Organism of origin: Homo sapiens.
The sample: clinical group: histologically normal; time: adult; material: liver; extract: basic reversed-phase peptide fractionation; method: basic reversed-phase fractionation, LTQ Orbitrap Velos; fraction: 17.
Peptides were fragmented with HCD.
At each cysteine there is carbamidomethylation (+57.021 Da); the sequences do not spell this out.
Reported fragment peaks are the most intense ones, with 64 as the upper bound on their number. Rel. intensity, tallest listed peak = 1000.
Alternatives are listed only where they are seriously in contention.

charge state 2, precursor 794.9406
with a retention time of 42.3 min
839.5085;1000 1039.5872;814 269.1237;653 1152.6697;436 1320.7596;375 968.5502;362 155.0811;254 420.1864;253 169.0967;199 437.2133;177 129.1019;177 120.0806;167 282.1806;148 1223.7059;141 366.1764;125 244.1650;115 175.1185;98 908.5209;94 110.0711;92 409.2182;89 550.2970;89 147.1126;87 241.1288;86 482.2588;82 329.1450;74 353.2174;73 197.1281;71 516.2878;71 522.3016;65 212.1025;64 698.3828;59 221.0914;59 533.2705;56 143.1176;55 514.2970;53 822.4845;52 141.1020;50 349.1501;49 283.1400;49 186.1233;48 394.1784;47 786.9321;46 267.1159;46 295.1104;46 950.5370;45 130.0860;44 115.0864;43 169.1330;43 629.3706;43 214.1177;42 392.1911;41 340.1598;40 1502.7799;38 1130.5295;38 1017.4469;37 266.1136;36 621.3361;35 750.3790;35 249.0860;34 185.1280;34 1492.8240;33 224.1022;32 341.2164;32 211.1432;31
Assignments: int(PA-CO) = 141.10, b2 = 155.08, int(PA) = 169.10, y1 = 175.12, int(AL) = 185.13, int(NV-CO) = 186.12, int(PL) = 211.14, int(NP) = 212.10, int(NV) = 214.12, a3 = 241.13, b3 = 269.12, int(PAL) = 282.18, int(NPA) = 283.14, int(GNPA) = 340.16, b4-NH3 = 349.15, int(PALA) = 353.22, b4 = 366.18, a5 = 409.22, b5-NH3 = 420.19, b5 = 437.21, int(PALAE) = 482.26, y4 = 516.29, a6 = 522.30, b6-NH3 = 533.27, b6 = 550.30, b7 = 621.34, y5 = 629.37, b8 = 750.38, y7-NH3 = 822.48, y7 = 839.51, y8-H2O = 950.54, y8 = 968.55, y9 = 1039.59, y10 = 1152.67, y11 = 1223.71, y12 = 1320.76
Proposed sequence: PGNPALAEPLIQNVR
Chance of being right: 0.99
Elemental formula: C70H117N21O21 | Backbone bonds with an ion: 10 of 14 | Protein match: Carbamoyl-phosphate synthase [ammonia], mitochondrial (CPS1, P31327) | Residues: 265-279 | Protein's organism: Homo sapiens | Order not fixed by the main ion series: P1-G2, P9-L10, Q12-V14